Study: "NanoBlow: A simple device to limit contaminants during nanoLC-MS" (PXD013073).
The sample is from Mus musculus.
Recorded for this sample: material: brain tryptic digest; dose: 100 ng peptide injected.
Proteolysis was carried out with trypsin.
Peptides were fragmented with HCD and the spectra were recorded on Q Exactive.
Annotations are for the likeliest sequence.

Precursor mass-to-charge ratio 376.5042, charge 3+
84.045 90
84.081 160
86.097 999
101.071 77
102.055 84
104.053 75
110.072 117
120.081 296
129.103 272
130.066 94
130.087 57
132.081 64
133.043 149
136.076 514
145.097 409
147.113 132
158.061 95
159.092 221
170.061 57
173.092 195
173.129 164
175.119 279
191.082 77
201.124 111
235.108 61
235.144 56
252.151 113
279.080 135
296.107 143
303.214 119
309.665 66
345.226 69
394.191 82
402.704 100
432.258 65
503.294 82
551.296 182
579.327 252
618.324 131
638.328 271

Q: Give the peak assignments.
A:
m/z 84.045: immonium E-H2O
m/z 84.081: immonium K-NH3
m/z 102.055: immonium E
m/z 133.043: a_1
m/z 136.076: immonium Y
m/z 159.092: immonium W
m/z 175.119: y_1
m/z 252.151: y_4++
m/z 296.107: a_2
m/z 303.214: y_2
m/z 309.665: y_5++
m/z 394.191: y_6-NH3++
m/z 402.704: y_6++
m/z 432.258: y_3
m/z 503.294: y_4
m/z 618.324: y_5

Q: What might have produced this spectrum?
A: {"C(+57.02)YWDAEKR": 0.99}

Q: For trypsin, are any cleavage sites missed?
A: Yes, 1: after K7.

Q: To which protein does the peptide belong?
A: Aspartate aminotransferase, cytoplasmic (Got1, P05201), residues 160 to 167.